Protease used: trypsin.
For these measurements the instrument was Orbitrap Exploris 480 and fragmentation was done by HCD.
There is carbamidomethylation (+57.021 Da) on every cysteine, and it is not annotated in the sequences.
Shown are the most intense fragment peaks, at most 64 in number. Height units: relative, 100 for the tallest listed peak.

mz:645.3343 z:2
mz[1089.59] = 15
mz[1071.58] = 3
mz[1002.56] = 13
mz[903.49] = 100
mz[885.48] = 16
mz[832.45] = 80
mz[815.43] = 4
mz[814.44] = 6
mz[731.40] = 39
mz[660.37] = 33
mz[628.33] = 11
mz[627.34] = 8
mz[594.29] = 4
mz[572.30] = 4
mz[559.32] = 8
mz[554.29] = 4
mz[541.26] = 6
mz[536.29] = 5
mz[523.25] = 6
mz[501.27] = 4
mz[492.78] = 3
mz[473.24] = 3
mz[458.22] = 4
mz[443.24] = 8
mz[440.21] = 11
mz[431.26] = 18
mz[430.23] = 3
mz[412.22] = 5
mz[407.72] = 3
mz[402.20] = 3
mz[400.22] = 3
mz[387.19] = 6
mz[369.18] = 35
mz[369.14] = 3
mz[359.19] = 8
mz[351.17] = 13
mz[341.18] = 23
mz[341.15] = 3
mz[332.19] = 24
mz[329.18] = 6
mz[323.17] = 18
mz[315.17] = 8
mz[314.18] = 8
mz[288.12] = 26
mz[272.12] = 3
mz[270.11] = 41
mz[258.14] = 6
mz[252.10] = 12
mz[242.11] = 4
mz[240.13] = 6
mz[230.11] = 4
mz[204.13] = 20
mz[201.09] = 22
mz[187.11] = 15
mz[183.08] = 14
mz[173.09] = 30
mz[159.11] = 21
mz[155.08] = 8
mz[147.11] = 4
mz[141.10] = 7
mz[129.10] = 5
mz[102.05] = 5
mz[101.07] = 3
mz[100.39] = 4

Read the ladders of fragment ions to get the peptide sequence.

At charge 2+, a precursor m/z of 645.3343 gives a neutral mass of 1288.654 Da.

y series from the C-terminal end, starting value H2O + H+ (19.018):
y1 147.11: +128.09 = K
y2 204.13: +57.02 = G
y3 332.19: +128.06 = Q
y4 431.26: +99.07 = V
y5 559.32: +128.06 = Q
y6 660.37: +101.05 = T
y7 731.40: +71.03 = A
y8 832.45: +101.05 = T
y9 903.49: +71.04 = A
y10 1002.56: +99.07 = V
y11 1089.59: +87.03 = S
Step from the last y ion to MH+: 200.07 = possibly A + E

Starting from a proton (1.007), the b series reads from the N-terminus:
b2 201.09: +200.08 = possibly A + E
b3 288.12: +87.03 = S
b4 387.19: +99.07 = V
b5 458.22: +71.03 = A

Putting the steps together: {200.08}SVATATQVQGK. This is not a full sequence.

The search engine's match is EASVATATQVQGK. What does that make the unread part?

Gap 200.08 -> EA (200.080)
Total: 1288.662 Da calculated, 1288.654 Da from the precursor.

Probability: 90%
Assigned peaks: 101.07 (immonium Q), 102.05 (a1), 129.10 (y1-H2O), 147.11 (y1), 173.09 (a2), 183.08 (b2-H2O), 187.11 (y2-NH3), 201.09 (b2), 204.13 (y2), 230.11 (int. TQ), 240.13 (int. ASV-H2O), 258.14 (int. ASV), 270.11 (b3-H2O), 288.12 (b3), 314.18 (y3-H2O), 315.17 (y3-NH3), 329.18 (int. TQV), 332.19 (y3), 359.19 (a4), 369.18 (b4-H2O), 387.19 (b4), 400.22 (int. ATQV), 402.20 (int. TATQ), 407.72 (y8-H2O++), 430.23 (a5), 431.26 (y4), 440.21 (b5-H2O), 443.24 (y9-H2O++), 458.22 (b5), 492.78 (y10-H2O++), 536.29 (y11-H2O++), 541.26 (b6-H2O), 559.32 (y5), 572.30 (y12-NH3++), 660.37 (y6), 731.40 (y7), 814.44 (y8-H2O), 815.43 (y8-NH3), 832.45 (y8), 885.48 (y9-H2O), 903.49 (y9), 1002.56 (y10), 1071.58 (y11-H2O), 1089.59 (y11)